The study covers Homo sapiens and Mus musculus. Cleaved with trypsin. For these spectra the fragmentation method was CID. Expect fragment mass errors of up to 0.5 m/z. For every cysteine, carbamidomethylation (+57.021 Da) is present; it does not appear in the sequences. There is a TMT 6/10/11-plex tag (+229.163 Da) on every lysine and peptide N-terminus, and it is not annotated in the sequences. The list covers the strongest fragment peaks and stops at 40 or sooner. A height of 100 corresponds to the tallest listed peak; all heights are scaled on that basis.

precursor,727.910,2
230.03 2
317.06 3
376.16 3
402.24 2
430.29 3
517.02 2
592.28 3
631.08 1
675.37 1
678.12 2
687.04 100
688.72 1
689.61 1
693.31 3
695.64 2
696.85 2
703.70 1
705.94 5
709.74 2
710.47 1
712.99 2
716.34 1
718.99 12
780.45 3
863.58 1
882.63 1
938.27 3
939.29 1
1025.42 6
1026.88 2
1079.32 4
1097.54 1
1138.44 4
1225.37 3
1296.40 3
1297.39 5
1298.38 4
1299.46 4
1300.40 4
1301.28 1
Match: SISGTSTSEK
Confidence: 0.99
Mods: only the fixed ones | Molecular formula: C55[13C]8H109N13[15N]2O23 | Calculated mass: 1453.8030 Da | Matched intensity: 24% | Cleavages seen: 7 of 9 | Neutral mass: 1453.805 Da
Annotated peaks: 718.99 is p-H2O++; 1025.42 is y8; 1079.32 is b9; 1138.44 is y9; 376.16 is y1; 938.27 is y7; 780.45 is y5; 317.06 is b1; 430.29 is b2; 693.31 is y4; 592.28 is y3; 517.02 is b3; 939.29 is y7 M+1